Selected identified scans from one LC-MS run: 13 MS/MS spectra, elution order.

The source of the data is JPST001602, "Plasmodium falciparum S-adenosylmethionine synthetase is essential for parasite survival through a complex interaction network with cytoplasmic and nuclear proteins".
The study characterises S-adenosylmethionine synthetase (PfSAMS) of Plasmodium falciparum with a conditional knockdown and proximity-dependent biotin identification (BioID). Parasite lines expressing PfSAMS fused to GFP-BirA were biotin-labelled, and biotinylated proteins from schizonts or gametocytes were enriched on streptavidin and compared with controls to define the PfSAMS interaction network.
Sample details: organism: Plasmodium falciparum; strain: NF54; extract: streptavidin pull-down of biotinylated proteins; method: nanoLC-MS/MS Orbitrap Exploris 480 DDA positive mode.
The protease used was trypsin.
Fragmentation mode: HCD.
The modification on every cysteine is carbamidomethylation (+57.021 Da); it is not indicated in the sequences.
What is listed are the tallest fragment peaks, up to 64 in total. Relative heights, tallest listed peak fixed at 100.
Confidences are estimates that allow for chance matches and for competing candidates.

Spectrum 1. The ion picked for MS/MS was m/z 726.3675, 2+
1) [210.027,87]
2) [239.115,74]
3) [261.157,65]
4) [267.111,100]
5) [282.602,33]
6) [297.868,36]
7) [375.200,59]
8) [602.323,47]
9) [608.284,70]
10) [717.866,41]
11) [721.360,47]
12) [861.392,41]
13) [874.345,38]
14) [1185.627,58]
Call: HENINIENINNK, almost certain
Elemental formula: C60H98N20O22
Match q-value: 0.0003
Residues the ladder does not order: H1-E2, N3-N5, N8-I9, N11-K12
Marked peaks: 267.111 (b2) | 239.115 (a2) | 608.284 (b5) | 261.157 (y2) | 375.200 (y3) | 1185.627 (y10) | 721.360 (b6) | 602.323 (y5) | 717.866 (parent-NH3++)

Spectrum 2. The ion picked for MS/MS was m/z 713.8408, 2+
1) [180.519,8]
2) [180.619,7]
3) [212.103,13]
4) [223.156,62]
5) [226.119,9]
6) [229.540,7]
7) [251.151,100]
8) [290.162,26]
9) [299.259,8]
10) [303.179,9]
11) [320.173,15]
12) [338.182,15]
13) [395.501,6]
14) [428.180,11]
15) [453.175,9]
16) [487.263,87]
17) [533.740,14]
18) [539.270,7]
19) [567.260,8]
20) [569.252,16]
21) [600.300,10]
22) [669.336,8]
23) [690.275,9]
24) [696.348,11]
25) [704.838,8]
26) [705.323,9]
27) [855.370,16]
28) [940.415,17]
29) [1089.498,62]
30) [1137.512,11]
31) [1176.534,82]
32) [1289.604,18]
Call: HLSPENFDPTNR, highly likely
Elemental formula: C61H91N19O21
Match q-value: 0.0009
Residues the ladder does not order: P4-D8, P9-R12
Marked peaks: 251.151 (b2) | 487.263 (y4) | 1176.534 (y10) | 1089.498 (y9) | 223.156 (a2) | 1289.604 (y11) | 940.415 (b8) | 320.173 (b3-H2O) | 338.182 (b3) | 428.180 (SPEN internal) | 705.323 (parent-NH3++) | 704.838 (parent-H2O++)

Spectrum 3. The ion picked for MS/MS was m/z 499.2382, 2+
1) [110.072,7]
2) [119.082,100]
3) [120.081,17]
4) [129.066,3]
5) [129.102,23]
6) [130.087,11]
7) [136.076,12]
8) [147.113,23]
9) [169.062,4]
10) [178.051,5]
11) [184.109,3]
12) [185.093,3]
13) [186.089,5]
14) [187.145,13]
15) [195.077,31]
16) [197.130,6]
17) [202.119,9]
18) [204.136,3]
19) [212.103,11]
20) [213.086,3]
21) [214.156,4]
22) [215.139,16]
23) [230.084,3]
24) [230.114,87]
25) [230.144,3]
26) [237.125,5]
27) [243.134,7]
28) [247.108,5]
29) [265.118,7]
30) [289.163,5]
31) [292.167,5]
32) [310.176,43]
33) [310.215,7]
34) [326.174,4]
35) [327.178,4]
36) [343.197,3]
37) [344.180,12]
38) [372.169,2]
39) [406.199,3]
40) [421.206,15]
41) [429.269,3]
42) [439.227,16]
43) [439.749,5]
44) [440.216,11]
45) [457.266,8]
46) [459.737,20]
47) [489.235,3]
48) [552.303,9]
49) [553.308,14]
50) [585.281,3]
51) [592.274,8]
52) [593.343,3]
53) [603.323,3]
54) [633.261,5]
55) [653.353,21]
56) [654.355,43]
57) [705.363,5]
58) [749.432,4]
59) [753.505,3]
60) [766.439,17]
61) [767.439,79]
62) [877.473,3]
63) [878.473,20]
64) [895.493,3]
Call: EYLDCLGK, highly likely
Elemental formula: C43H68N10O15S
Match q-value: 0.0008
Residues the ladder does not order: E1-Y2, D4-L6
Marked peaks: 129.102 (y1-H2O) | 147.113 (y1) | 344.180 (y6-H2O++) | 136.076 (imm Y) | 130.087 (y1-NH3) | 592.274 (y5) | 265.118 (a2) | 705.363 (y6) | 204.136 (y2) | 406.199 (b3)
Another precursor seems to contribute: TQITIEYK [z=2] - 230.114 (b2) | 310.176 (y2) | 343.197 (b3) | 552.303 (y4) | 653.353 (y5) | 766.439 (y6)

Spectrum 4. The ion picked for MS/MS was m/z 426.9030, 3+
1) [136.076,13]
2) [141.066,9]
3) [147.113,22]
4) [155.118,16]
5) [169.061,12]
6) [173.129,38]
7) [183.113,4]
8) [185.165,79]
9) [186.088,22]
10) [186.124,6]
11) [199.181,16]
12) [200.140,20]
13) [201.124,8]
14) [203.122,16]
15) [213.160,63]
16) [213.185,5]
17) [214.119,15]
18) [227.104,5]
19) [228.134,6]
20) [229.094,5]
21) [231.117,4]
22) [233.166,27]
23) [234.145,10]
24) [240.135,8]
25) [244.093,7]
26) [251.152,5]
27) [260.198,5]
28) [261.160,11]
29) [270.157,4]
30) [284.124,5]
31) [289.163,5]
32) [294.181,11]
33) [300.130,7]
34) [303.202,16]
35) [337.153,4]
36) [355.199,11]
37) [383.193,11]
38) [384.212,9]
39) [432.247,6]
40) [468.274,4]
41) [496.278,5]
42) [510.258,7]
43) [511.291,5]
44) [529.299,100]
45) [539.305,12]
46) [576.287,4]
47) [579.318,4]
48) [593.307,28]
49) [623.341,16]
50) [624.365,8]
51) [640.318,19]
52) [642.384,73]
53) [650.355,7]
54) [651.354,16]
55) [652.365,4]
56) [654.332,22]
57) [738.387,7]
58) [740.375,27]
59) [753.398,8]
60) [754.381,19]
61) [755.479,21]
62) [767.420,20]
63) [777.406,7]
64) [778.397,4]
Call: ANVNILDIHNR, highly likely
Elemental formula: C54H91N19O17
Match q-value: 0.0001
Residues the ladder does not order: A1-N2, V3-I5, I8-H9, N10-R11
Marked peaks: 186.088 (b2) | 654.332 (y5) | 767.420 (y6) | 539.305 (y4) | 169.061 (b2-NH3) | 384.212 (y6++) | 289.163 (y2) | 270.157 (y4++)

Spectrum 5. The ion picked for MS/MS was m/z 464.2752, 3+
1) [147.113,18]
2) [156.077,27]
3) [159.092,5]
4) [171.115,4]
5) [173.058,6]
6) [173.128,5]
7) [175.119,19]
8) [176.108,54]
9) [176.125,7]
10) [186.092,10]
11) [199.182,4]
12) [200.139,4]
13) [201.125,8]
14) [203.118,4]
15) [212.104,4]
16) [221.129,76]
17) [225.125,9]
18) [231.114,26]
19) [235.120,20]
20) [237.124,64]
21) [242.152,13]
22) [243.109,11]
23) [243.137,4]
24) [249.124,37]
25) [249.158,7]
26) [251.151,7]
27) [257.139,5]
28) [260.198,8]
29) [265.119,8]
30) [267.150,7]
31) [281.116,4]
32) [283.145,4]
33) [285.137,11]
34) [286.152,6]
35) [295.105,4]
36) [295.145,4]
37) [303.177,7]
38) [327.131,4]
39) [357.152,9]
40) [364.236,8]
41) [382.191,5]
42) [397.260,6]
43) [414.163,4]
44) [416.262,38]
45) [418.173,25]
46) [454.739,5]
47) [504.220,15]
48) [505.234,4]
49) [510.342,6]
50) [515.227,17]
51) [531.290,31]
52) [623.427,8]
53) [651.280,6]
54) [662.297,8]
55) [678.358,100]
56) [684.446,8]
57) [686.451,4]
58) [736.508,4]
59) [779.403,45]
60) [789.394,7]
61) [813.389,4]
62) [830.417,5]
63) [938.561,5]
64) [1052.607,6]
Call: IQPNDSIILHIK, highly likely
Elemental formula: C63H107N17O18
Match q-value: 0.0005
Residues the ladder does not order: I1-Q2, D5-S6
Marked peaks: 147.113 (y1) | 242.152 (b2) | 225.125 (b2-NH3) | 260.198 (y2) | 623.427 (y5) | 510.342 (y4) | 1052.607 (y9) | 397.260 (y3) | 938.561 (y8) | 736.508 (y6)
Another precursor seems to contribute: FTFDLQR [z=2] - 175.119 (y1) | 249.124 (b2) | 303.177 (y2) | 416.262 (y3) | 531.290 (y4) | 678.358 (y5) | 779.403 (y6)

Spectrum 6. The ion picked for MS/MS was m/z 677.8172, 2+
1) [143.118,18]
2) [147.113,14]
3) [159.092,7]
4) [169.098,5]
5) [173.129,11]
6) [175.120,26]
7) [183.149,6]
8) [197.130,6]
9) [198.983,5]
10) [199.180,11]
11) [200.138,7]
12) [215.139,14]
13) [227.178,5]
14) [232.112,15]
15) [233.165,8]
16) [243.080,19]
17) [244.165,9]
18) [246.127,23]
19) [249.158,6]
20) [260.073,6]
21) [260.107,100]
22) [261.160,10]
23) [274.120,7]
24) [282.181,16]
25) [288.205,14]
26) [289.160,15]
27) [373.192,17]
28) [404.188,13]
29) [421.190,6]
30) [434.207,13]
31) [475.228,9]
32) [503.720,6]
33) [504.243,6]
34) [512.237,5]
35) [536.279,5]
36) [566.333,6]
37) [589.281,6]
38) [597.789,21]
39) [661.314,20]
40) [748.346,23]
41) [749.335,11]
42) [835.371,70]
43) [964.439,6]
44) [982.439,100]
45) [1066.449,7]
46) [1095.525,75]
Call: VCIFSSWAGGDR, almost certain
Elemental formula: C59H87N17O18S
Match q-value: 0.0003
Residues the ladder does not order: V1-C2, S6-W7, G9-D11
Marked peaks: 982.439 (y9) | 260.107 (b2) | 1095.525 (y10) | 835.371 (y8) | 175.120 (y1) | 748.346 (y7) | 246.127 (CI-CO internal) | 373.192 (b3) | 232.112 (a2) | 404.188 (y4) | 261.160 (IF internal) | 475.228 (y5) | 233.165 (IF-CO internal) | 159.092 (imm W) | 274.120 (CI internal) | 964.439 (y9-H2O) | 421.190 (CIF internal) | 589.281 (b5-H2O)

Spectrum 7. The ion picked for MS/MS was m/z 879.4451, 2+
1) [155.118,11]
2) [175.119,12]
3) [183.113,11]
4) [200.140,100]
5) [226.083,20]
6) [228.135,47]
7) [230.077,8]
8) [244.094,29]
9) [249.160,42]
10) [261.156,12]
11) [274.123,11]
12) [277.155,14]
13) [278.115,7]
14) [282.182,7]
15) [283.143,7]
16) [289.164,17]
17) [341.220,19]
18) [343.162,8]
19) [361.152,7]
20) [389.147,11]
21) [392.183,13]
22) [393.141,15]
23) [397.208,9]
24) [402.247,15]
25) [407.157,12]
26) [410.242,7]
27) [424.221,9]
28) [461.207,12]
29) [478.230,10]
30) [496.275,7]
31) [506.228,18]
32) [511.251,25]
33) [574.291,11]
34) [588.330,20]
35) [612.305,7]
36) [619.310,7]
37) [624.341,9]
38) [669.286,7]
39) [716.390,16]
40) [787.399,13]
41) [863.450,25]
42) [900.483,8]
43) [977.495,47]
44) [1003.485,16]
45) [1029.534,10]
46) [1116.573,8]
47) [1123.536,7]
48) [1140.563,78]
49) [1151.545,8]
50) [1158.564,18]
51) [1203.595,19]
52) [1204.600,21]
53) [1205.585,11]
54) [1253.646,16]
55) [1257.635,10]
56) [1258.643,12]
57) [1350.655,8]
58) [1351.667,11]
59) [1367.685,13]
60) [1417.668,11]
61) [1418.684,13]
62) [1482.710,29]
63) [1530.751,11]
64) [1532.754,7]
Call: NILCVEELYISYNK, almost certain
Elemental formula: C79H124N18O25S
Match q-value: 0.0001
Residues the ladder does not order: N1-I2, N13-K14
Marked peaks: 200.140 (a2) | 1140.563 (y9-H2O) | 228.135 (b2) | 511.251 (y4) | 341.220 (b3) | 1158.564 (y9) | 787.399 (y6) | 261.156 (y2) | 1258.643 (y10 13C) | 389.147 (CVE internal) | 1530.751 (y12) | 1417.668 (y11) | 1029.534 (y8) | 1257.635 (y10) | 478.230 (ISYN internal) | 624.341 (y5) | 424.221 (y3) | 900.483 (y7)

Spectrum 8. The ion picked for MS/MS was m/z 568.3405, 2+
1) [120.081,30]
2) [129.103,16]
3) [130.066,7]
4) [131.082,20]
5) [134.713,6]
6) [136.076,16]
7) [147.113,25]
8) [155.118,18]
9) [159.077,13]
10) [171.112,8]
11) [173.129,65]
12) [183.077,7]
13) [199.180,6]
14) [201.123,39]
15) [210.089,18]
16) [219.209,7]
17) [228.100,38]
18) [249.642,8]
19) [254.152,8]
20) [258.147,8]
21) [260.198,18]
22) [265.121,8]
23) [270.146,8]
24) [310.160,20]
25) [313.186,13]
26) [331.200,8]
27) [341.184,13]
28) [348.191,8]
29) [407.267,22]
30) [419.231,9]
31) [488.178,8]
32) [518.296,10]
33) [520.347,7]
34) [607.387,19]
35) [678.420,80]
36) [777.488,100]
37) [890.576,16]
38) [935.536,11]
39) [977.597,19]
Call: ASSIVASLFLK, almost certain
Elemental formula: C53H90N12O15
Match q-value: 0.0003
Residues the ladder does not order: A1-S2
Marked peaks: 777.488 (y7) | 678.420 (y6) | 173.129 (SI-CO internal) | 201.123 (SI internal) | 228.100 (b3-H2O) | 120.081 (imm F) | 147.113 (y1) | 407.267 (y3) | 131.082 (a2) | 977.597 (y9) | 607.387 (y5) | 260.198 (y2) | 129.103 (y1-H2O) | 890.576 (y8) | 159.077 (b2) | 341.184 (b4-H2O) | 419.231 (ASLF internal) | 171.112 (VA internal) | 348.191 (SLF internal) | 258.147 (VAS internal) | 331.200 (y6-NH3++) | 520.347 (y4)

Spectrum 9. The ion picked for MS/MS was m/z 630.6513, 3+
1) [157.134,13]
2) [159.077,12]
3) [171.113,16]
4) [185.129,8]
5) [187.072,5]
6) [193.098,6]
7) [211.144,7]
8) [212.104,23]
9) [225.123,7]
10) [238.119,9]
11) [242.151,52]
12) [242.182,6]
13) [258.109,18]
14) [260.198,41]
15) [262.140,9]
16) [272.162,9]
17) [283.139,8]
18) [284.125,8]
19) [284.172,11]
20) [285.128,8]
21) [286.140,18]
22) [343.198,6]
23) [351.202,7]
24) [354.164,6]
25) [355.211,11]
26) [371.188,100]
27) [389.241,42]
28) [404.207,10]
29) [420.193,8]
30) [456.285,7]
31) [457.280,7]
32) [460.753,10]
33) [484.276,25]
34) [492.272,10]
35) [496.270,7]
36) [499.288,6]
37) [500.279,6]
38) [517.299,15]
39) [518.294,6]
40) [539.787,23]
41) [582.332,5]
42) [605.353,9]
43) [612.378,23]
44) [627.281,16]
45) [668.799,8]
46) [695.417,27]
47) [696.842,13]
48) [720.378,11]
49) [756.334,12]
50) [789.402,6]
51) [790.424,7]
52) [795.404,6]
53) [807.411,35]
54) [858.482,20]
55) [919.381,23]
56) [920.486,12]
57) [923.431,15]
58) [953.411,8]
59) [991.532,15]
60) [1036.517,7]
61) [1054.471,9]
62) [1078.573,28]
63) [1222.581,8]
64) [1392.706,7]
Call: KENIPLYLYESFMDK, highly likely
Elemental formula: C88H132N18O26S
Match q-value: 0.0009
Residues the ladder does not order: K1-P5, L8-Y9, S11-M13, D14-K15
Marked peaks: 695.417 (b6) | 858.482 (b7) | 627.281 (y5) | 756.334 (y6) | 262.140 (y2) | 582.332 (b5)

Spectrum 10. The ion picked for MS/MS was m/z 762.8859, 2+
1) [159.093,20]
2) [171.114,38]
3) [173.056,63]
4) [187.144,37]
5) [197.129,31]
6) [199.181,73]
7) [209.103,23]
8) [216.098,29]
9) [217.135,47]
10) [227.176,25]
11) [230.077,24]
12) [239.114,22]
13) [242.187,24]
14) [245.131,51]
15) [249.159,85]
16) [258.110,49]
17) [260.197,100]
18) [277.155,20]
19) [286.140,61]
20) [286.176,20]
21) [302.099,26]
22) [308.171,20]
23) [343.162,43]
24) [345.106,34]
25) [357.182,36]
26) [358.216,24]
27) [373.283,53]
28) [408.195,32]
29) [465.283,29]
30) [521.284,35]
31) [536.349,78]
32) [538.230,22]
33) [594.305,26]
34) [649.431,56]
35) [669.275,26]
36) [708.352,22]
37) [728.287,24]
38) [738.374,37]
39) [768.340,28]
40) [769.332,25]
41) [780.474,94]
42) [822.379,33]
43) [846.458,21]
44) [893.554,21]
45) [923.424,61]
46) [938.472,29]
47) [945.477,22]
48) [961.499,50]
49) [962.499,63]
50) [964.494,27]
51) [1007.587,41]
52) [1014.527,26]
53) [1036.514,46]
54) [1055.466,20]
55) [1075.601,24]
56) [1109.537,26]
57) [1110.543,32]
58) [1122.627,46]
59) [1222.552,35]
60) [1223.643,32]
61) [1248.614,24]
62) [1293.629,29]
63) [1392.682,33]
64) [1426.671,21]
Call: GDETDNLMIYIIK, almost certain
Elemental formula: C67H109N15O23S
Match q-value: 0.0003
Residues the ladder does not order: G1-D2, I12-K13
Marked peaks: 260.197 (y2) | 780.474 (y6) | 536.349 (y4) | 173.056 (b2) | 649.431 (y5) | 373.283 (y3) | 1122.627 (y9) | 343.162 (DNL internal) | 1007.587 (y8) | 521.284 (LMIY internal) | 408.195 (MIY internal) | 302.099 (b3) | 358.216 (LMI internal) | 728.287 (b7-NH3) | 242.187 (y2-H2O) | 893.554 (y7)

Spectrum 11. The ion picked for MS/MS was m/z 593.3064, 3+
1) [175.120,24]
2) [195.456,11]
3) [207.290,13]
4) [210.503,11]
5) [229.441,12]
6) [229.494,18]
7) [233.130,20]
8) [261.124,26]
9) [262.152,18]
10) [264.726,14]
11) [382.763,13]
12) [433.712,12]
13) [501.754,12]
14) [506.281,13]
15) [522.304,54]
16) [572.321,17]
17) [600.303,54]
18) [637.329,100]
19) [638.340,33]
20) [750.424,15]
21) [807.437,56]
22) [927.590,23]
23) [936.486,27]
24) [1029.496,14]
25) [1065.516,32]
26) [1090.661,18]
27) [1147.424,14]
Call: NEKDIIEEGLDFLSR, almost certain
Elemental formula: C77H124N20O28
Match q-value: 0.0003
Residues the ladder does not order: N1-I5, F12-L13
Marked peaks: 637.329 (y5) | 807.437 (y7) | 600.303 (b5) | 522.304 (y4) | 1065.516 (y9) | 936.486 (y8) | 175.120 (y1) | 262.152 (y2) | 750.424 (y6)

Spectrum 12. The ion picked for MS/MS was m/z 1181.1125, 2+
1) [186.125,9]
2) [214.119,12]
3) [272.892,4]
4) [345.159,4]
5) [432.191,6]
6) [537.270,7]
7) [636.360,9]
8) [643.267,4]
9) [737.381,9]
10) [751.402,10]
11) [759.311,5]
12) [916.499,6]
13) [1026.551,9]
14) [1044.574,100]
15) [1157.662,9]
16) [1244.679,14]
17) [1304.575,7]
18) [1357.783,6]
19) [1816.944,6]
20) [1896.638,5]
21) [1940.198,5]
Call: NVMSLSENELSLPPLTVQDFK, almost certain
Elemental formula: C104H169N25O35S
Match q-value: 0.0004
Residues the ladder does not order: N1-V2, S6-E9, P13-L15, T16-V17, Q18-K21
Marked peaks: 1044.574 (y9) | 1244.679 (y11) | 214.119 (b2) | 186.125 (a2) | 1026.551 (y9-H2O) | 1157.662 (y10) | 737.381 (y6) | 537.270 (y4) | 1816.944 (y16) | 1357.783 (y12) | 432.191 (b4) | 345.159 (b3)

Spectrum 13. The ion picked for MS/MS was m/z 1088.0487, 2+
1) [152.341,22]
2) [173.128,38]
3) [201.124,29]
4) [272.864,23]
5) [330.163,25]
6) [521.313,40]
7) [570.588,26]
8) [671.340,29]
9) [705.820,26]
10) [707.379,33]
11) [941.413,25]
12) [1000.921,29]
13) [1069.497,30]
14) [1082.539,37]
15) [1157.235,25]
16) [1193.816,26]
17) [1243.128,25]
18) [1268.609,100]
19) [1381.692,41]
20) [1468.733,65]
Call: TVEYTLSIGEFLDADNIFK, highly likely
Elemental formula: C100H151N21O33
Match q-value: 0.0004
Residues the ladder does not order: T1-V2, Y4-S7, G9-E10, F11-D13, A14-D15, N16-K19
Marked peaks: 1268.609 (y11) | 1468.733 (b13) | 1381.692 (y12) | 521.313 (y4) | 173.128 (a2) | 1082.539 (y9) | 707.379 (y6) | 201.124 (b2) | 330.163 (b3)